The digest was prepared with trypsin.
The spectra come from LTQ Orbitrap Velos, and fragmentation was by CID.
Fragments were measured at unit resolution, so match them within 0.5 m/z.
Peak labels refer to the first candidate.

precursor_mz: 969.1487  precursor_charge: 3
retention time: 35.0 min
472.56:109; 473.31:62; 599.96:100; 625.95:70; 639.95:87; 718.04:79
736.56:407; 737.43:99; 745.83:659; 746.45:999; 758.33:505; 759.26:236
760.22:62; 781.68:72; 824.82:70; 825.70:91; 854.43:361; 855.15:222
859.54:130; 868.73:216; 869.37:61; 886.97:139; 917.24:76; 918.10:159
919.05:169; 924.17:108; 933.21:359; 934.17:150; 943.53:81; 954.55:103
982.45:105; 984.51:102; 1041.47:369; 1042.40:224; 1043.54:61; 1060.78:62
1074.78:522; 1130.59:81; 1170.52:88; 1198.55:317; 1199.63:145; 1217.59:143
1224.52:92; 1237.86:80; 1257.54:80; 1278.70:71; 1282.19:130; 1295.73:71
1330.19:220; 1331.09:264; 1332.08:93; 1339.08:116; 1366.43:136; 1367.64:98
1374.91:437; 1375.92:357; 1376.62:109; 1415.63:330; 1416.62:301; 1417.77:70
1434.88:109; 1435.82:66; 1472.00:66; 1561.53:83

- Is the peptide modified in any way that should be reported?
  Yes, namely a TMT 6/10/11-plex tag on the N-terminus.

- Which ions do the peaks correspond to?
  639.95 = b9++; 745.83 = b11++; 758.33 = y7; 759.26 = y7 M+1; 781.68 = b12++; 824.82 = b13++; 855.15 = y24+++; 859.54 = b14-H2O++; 868.73 = b14++; 869.37 = y8-H2O; 924.17 = b15-H2O++; 933.21 = b15++; 984.51 = y9; 1041.47 = y10; 1042.40 = y10 M+1; 1074.78 = b18++ or b7; 1170.52 = y11; 1237.86 = b21++; 1257.54 = y12; 1278.70 = b9; 1282.19 = y24++; 1331.09 = b23++; 1366.43 = b24++; 1415.63 = y14; 1416.62 = y14 M+1

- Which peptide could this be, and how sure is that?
  [TMT6plex]-IVERPYSGFPDASSEGPEPTQGEAR (prob. 99%)

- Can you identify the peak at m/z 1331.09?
  m/z 1331.09 corresponds to b23++, i.e. the first 23 residues (IVERPYSGFPDASSEGPEPTQGE), charge 2+.